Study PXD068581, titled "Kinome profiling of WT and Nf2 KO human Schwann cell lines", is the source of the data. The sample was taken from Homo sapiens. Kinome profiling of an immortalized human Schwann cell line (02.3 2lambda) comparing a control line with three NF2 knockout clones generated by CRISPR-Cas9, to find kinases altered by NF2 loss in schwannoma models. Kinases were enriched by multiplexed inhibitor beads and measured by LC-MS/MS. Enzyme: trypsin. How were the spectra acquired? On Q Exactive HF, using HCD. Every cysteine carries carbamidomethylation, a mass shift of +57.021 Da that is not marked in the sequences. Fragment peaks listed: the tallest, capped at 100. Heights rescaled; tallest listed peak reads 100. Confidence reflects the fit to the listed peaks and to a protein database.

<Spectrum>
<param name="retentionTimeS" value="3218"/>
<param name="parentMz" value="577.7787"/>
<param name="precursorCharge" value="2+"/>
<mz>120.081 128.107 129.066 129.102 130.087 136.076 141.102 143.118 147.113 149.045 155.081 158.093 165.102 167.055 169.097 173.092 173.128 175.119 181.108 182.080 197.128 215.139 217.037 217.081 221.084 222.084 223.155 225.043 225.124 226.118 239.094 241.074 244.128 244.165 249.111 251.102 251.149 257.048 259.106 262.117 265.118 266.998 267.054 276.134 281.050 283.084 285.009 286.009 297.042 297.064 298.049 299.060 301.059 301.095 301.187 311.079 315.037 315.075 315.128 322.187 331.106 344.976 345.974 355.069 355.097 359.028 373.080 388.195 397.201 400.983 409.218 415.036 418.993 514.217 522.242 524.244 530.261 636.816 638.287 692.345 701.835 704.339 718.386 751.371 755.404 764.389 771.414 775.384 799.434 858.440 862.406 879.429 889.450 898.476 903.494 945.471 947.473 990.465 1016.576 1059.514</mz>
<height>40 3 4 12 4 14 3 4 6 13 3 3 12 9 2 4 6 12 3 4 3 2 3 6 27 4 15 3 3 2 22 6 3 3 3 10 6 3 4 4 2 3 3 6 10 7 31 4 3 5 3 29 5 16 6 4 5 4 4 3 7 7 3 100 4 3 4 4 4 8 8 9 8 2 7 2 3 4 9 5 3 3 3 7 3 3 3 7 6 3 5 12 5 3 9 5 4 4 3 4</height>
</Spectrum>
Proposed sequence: FQQINDSFR [0.98]
Mods: none; Elemental formula: C51H75N15O16; Theoretical neutral mass: 1153.5516 Da; Error: -7.6 ppm; Matched intensity: 16%; Backbone bonds with an ion: 7 of 8; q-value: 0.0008; Species: Homo sapiens; Specificity: one end was not made by the enzyme; Order taken from the database: F1-Q2
Assignments: imm(F) at 120.081, y1-NH3 at 158.093, y1 at 175.119, b2-NH3 at 259.106, b2 at 276.134, y2 at 322.187, y3 at 409.218, y4 at 524.244, y5 at 638.287, y6 at 751.371, y7-NH3 at 862.406, y7 at 879.429, y8-NH3 at 990.465